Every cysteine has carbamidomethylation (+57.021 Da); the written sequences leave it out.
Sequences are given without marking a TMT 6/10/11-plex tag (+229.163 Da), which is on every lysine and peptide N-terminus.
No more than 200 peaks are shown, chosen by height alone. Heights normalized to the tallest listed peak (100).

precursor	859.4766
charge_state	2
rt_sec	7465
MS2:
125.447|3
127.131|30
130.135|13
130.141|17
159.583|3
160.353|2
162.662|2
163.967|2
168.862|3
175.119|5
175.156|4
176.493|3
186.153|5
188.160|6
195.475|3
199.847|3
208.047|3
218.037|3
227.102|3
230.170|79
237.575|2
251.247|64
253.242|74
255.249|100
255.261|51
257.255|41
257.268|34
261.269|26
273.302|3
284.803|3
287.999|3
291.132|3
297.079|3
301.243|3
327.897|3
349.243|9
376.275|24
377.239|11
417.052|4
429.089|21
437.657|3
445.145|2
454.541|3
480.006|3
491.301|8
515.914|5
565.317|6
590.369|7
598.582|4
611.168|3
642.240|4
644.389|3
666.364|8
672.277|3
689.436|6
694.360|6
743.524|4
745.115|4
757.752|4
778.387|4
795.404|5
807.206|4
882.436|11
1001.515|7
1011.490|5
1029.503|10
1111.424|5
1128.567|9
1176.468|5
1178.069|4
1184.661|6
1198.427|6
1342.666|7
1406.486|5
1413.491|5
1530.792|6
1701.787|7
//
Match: FSTETSFVVDK
Match probability: 99%
Elemental formula: C73[13C]8H126N14[15N]2O24
Monoisotopic mass: 1716.9340 Da
Error: +2.7 ppm
Matched intensity: 32%
Backbone bonds with an ion: 9 of 10
Protein match: Coatomer subunit delta (A0A3Q2CR23)
Taxon: Cyprinodon variegatus
Measured neutral mass: 1716.939 Da
Interpreted peaks: 127.131 (reporter ion) | 130.135 (reporter ion) | 130.141 (reporter ion) | 230.170 (whole tag) | 349.243 (a1) | 376.275 (y1) | 377.239 (b1) | 491.301 (y2) | 565.317 (b3) | 590.369 (y3) | 666.364 (a4) | 689.436 (y4) | 694.360 (b4) | 795.404 (b5) | 882.436 (b6) | 1001.515 (a7) | 1011.490 (b7-18) | 1029.503 (b7) | 1128.567 (b8) | 1342.666 (b10)

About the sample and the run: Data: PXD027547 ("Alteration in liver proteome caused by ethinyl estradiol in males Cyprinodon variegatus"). The sample was obtained from Cyprinodon variegatus. Digestion enzyme: trypsin. Instrument | LTQ Orbitrap Elite.